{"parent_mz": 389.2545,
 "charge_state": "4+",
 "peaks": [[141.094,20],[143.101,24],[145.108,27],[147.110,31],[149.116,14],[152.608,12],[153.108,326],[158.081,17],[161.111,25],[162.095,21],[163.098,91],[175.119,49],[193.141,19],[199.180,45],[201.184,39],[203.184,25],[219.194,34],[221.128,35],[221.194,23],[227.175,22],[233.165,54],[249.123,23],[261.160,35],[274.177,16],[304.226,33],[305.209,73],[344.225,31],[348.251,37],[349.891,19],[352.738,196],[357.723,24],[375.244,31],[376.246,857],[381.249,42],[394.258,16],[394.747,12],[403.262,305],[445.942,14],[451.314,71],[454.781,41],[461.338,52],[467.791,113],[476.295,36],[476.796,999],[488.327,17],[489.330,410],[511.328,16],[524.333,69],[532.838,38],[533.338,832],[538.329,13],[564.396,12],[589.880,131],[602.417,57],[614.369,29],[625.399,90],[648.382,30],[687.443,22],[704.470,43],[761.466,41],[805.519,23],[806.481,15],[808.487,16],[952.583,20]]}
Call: [iTRAQ8plex]-AILFTPK[iTRAQ8plex]R (0.99)
Mods: an iTRAQ 8-plex tag on the N-terminus and an iTRAQ 8-plex tag on K7
Elemental formula: C59[13C]14H124N18[15N]2O16
Calculated mass: 1552.9915 Da
Mass error: -1.6 ppm
Share of listed intensity explained: 77%
Species: Phaeodactylum tricornutum
Measured neutral mass: 1552.989 Da
Order not shown by the fragments: P6-K7
Peak annotations:
y1	175.119
y3	704.470
y3++	352.738
y4	805.519
y4++	403.262
y5	952.583
y5++	476.796
y6++	533.338
y7++	589.880
b1	376.246
b2	489.330
b3	602.417
y3-NH3	687.443
y3-NH3++	344.225
y4-H2O++	394.258
y4-NH3++	394.747
y5-H2O++	467.791
y6-H2O++	524.333
a1	348.251
a2	461.338
IL-CO internal	199.180
FT-CO internal	221.128
IL internal	227.175
LF-CO internal	233.165
FT internal	249.123
LF internal	261.160
whole tag	305.209

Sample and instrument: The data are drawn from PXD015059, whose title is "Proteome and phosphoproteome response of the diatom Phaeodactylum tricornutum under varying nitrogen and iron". The origin of the sample is Phaeodactylum tricornutum. Conditions of this sample: material: cells. Digestion was done with trypsin. Mass spectrometer used: LTQ Orbitrap Velos.